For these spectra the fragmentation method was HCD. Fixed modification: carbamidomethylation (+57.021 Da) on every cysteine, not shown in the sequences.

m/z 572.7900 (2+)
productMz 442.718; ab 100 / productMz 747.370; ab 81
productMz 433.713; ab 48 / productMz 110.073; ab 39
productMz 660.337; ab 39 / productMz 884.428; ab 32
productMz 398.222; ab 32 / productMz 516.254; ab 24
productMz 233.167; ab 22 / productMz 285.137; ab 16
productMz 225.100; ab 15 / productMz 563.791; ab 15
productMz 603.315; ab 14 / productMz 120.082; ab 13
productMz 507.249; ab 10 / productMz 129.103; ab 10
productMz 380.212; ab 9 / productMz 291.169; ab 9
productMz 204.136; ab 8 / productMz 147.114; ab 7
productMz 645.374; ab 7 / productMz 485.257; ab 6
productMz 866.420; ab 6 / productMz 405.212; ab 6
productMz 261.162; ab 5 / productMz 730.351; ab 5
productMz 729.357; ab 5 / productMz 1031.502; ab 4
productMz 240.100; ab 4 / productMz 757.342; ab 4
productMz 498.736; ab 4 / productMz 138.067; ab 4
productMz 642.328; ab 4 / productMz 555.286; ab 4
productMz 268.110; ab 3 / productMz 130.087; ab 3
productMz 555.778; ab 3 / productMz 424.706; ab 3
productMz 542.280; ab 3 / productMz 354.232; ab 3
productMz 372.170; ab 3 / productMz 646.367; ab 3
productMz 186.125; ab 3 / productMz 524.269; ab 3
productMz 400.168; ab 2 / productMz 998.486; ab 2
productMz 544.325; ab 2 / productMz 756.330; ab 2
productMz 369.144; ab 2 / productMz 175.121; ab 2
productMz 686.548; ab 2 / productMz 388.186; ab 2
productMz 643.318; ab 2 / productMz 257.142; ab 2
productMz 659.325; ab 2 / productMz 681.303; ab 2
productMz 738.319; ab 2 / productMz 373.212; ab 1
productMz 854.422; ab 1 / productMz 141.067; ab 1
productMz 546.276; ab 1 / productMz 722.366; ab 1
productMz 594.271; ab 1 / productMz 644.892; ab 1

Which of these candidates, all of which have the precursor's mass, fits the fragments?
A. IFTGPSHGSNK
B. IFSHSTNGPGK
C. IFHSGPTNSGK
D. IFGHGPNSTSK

IFHSGPTNSGK (C).

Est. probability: 0.90
Fragment annotation:
442.718  y9++
747.370  y8
433.713  y9-H2O++
110.073  H immonium
660.337  y7
884.428  y9
398.222  b3
516.254  y10++
233.167  a2
285.137  FH internal
225.100  HS internal
563.791  precursor-H2O++
603.315  y6
120.082  F immonium
507.249  y10-H2O++
129.103  y1-H2O
380.212  b3-H2O
291.169  y3
204.136  y2
147.114  y1
485.257  b4
866.420  y9-H2O
405.212  y4
261.162  b2
729.357  y8-H2O
1031.502  y10
642.328  y7-H2O
130.087  y1-NH3
542.280  b5
372.170  FHS internal
186.125  y2-H2O
524.269  b5-H2O
998.486  b10
388.186  y4-NH3
257.142  FH-CO internal
854.422  b8
722.366  b7-H2O